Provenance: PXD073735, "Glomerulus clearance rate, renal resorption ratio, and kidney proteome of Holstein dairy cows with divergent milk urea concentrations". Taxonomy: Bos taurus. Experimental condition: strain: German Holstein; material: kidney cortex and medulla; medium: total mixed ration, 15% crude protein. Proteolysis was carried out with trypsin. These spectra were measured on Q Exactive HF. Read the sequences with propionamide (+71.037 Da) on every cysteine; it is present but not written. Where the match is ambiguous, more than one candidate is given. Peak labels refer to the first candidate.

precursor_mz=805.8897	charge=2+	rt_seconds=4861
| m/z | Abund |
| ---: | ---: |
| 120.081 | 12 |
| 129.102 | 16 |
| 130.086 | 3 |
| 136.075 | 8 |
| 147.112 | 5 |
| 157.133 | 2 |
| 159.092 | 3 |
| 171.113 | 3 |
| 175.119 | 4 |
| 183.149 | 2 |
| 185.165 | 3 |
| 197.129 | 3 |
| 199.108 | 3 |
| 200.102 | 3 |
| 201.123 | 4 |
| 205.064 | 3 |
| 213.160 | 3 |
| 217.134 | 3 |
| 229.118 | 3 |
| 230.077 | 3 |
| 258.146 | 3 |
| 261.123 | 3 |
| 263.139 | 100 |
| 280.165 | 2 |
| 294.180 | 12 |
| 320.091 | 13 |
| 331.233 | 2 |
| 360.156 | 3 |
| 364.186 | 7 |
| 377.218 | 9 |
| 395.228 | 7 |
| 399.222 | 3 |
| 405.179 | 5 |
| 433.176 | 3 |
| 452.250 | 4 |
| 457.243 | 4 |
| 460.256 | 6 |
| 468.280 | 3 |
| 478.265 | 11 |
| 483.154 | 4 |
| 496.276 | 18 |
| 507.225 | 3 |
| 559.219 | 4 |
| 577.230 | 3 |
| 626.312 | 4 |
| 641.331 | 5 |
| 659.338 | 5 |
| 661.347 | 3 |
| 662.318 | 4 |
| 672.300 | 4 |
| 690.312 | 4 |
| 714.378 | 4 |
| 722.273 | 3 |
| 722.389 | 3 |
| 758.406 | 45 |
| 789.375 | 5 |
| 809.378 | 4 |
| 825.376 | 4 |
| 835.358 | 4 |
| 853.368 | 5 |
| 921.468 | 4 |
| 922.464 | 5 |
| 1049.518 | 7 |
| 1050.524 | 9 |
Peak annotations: 120.081: immonium F | 136.075: immonium Y | 171.113: internal GI | 197.129: internal PV | 199.108: internal TP | 201.123: internal LS | 205.064: b2 | 229.118: internal DL | 258.146: internal LSG | 261.123: internal YP | 263.139: y2 | 294.180: internal PPV | 320.091: b3 | 364.186: y3 | 395.228: internal PPVT | 399.222: internal PVTT | 405.179: a4 | 433.176: b4 | 457.243: internal YPPV | 496.276: internal PPVTT | 559.219: b6-H2O | 577.230: b6 | 626.312: b7-CH4SO | 661.347: y6 | 662.318: a7 | 672.300: b7-H2O | 690.312: b7 | 758.406: y7 | 789.375: b8-CH4SO | 825.376: a8 | 835.358: b8-H2O | 853.368: b8 | 921.468: y8
What it could be:
1. GM(+15.99)DLSGIYPPVTTPF | 99%
PTMs: oxidation on M2
Molecular formula: C74H111N15O23S
Precursor mass error: -3.1 ppm
Matched intensity: 69%
Cleavages seen: 9 of 14
Species: Bos taurus
Measured neutral mass: 1609.765 Da
Specificity: one end was not made by the enzyme
Residues the ladder does not order: G1-M2, S5-G6, P10-T12, P14-F15